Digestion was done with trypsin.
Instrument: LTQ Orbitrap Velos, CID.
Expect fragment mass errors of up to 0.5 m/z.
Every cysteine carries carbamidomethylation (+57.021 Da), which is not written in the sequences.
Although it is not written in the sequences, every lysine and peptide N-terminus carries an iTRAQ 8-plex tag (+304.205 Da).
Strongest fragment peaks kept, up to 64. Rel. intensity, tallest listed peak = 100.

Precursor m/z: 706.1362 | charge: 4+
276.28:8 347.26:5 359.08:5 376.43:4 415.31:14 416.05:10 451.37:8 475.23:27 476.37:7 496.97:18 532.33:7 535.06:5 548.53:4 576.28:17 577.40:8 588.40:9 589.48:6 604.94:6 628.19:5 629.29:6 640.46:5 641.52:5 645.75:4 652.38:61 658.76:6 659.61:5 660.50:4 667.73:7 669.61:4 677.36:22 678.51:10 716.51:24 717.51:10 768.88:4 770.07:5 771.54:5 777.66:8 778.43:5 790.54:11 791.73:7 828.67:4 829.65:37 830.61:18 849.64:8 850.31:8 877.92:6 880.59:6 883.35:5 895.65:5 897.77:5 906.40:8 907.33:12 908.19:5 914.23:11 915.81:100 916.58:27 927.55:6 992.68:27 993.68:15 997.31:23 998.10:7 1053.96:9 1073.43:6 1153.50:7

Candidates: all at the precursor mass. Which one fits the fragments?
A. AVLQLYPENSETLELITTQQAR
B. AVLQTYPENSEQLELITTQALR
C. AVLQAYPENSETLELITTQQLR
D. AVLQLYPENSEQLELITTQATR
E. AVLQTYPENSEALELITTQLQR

Choice D, AVLQLYPENSEQLELITTQATR.

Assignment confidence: secure
Labelled peaks:
  915.81 y16++
  829.65 b5
  475.23 y4 or b2
  992.68 b6
  716.51 b4
  997.31 y17++
  677.36 y6
  496.97 b6++
  830.61 b5 13C
  576.28 y5
  993.68 b6 13C
  415.31 b5++
  790.54 y7
  678.51 y6 13C
  717.51 b4 13C
  588.40 b3
  1053.96 y18++
  906.40 y16-H2O++
  577.40 y5 13C
  276.28 y2
  791.73 y7 13C
  895.65 b13++
  347.26 y3
  376.43 b1